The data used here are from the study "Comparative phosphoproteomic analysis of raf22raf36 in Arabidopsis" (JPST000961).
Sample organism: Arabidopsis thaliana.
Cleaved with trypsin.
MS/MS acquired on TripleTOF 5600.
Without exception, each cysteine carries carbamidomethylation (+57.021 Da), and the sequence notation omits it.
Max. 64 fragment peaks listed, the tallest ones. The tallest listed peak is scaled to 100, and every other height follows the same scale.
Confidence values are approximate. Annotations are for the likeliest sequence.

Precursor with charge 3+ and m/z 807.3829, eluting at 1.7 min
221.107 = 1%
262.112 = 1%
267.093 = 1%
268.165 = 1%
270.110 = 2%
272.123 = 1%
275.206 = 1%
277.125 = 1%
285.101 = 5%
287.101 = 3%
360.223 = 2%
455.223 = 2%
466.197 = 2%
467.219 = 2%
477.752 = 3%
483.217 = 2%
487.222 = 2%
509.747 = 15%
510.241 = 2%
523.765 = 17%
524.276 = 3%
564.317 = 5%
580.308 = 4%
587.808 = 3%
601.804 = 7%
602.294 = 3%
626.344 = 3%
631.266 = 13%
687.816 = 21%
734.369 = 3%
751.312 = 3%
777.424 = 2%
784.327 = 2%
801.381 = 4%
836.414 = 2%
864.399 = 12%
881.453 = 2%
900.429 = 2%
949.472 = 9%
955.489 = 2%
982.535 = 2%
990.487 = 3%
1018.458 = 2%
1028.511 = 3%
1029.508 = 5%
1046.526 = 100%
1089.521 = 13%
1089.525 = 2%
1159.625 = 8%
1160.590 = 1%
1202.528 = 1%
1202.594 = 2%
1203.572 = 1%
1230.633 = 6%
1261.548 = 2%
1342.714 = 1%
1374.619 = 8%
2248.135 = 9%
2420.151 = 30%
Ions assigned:
y4 2+	262.112
y10 2+	631.266
y11 2+	687.816
prec-H2O 3+	801.381
b15 2+	864.399
y16-H2O 2+	900.429
b17 2+	949.472
b10-H2O	1028.511
b10-NH3	1029.508
b10	1046.526
b11	1159.625
y10	1261.548
y11	1374.619
prec	2420.151
Proposed sequence: ITM(+15.99)QILGSEGLKQT(+79.97)MLGNM(+15.99)DK
Posterior probability: 20%
Not ruled out: ITM(+15.99)QILGSEGLKQT(+79.97)M(+15.99)LGNMDK 20%; VCLDQRDEVRNHAIS(+79.97)MLQR 5%
Measured neutral mass: 2419.127 Da